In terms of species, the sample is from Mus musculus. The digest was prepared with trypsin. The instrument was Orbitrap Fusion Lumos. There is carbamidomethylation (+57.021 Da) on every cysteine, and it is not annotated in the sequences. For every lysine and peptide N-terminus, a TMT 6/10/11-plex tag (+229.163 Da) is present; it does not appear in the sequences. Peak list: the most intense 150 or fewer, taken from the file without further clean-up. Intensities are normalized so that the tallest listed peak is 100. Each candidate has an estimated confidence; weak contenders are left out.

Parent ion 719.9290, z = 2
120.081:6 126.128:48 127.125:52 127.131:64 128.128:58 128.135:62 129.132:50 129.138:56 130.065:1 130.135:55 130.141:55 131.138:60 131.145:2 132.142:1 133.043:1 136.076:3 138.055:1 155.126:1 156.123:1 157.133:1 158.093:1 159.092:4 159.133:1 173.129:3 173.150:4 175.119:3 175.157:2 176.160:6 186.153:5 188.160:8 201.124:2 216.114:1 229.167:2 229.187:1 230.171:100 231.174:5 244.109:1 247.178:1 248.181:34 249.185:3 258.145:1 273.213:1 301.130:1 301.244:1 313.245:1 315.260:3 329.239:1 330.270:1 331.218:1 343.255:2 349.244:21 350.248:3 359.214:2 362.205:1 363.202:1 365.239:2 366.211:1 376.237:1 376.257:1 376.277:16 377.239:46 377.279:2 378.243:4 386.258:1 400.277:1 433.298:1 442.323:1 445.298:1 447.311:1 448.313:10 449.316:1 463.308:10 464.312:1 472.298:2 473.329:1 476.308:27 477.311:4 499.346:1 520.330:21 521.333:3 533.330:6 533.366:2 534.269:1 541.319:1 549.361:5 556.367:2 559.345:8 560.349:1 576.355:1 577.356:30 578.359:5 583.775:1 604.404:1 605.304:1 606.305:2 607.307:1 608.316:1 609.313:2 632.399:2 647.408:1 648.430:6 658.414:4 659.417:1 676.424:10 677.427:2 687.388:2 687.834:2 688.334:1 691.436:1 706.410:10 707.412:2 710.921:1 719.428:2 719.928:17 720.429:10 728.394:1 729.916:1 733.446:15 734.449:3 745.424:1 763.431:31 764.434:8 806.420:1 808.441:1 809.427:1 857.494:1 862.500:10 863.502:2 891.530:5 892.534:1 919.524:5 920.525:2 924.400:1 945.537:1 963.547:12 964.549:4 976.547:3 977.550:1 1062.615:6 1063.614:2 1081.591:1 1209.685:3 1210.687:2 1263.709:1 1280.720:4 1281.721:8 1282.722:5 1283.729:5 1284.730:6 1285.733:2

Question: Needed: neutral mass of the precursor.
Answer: 1437.843 Da, where the mass equals 2 times (m/z − 1.00728).

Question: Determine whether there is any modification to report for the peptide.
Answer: No reportable modification.

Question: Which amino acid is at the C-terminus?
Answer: Lysine (K).

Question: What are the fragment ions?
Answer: 376.277 -> y1 +K | 463.308 -> y2 +S | 520.330 -> y3 +G | 706.410 -> y4 +W | 763.431 -> y5 +G | 862.500 -> y6 +V | 963.547 -> y7 +T | 1062.615 -> y8 +V | 377.239 -> b1 +F | 476.308 -> b2 +V | 577.356 -> b3 +T | 676.424 -> b4 +V | 733.446 -> b5 +G | 919.524 -> b6 +W | 976.547 -> b7 +G | 445.298 -> y2-H2O | 745.424 -> y5-H2O | 945.537 -> y7-H2O | 559.345 -> b3-H2O | 658.414 -> b4-H2O | 349.244 -> a1 | 448.313 -> a2 | 549.361 -> a3 | 648.430 -> a4 | 891.530 -> a6 | 710.921 -> parent-H2O²⁺ | 719.928 -> parent²⁺ | 173.129 -> internal-VT-CO | 201.124 -> internal-VT | 216.114 -> internal-GW-CO | 244.109 -> internal-GW | 258.145 -> internal-TVG | 301.130 -> internal-GWG | 120.081 -> imm(F) | 159.092 -> imm(W) | 230.171 -> whole tag | 126.128 -> reporter ion | 127.125 -> reporter ion | 127.131 -> reporter ion | 128.128 -> reporter ion | 128.135 -> reporter ion | 129.132 -> reporter ion | 129.138 -> reporter ion | 130.135 -> reporter ion | 130.141 -> reporter ion | 131.138 -> reporter ion | 131.145 -> reporter ion | 132.142 -> reporter ion isotope | 231.174 -> whole tag isotope | 350.248 -> a1 isotope | 377.279 -> y1 isotope | 378.243 -> b1 isotope | 449.316 -> a2 isotope | 464.312 -> y2 isotope | 477.311 -> b2 isotope | 521.333 -> y3 isotope | 560.349 -> b3-H2O isotope | 578.359 -> b3 isotope | 659.417 -> b4-H2O isotope | 677.427 -> b4 isotope | 707.412 -> y4 isotope | 720.429 -> parent²⁺ isotope | 734.449 -> b5 isotope | 764.434 -> y5 isotope | 863.502 -> y6 isotope | 892.534 -> a6 isotope | 920.525 -> b6 isotope | 964.549 -> y7 isotope | 977.550 -> b7 isotope | 1063.614 -> y8 isotope

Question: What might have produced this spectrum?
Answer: FVTVGWGSK
Confidence: almost certain, 99%
Next best: none

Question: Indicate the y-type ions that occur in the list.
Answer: y1, y2, y3, y4, y5, y6, y7 and y8.

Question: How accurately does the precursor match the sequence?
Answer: Calc. m/z 719.9266, error +3.4 ppm.

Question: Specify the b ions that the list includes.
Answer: b1, b2, b3, b4, b5, b6 and b7.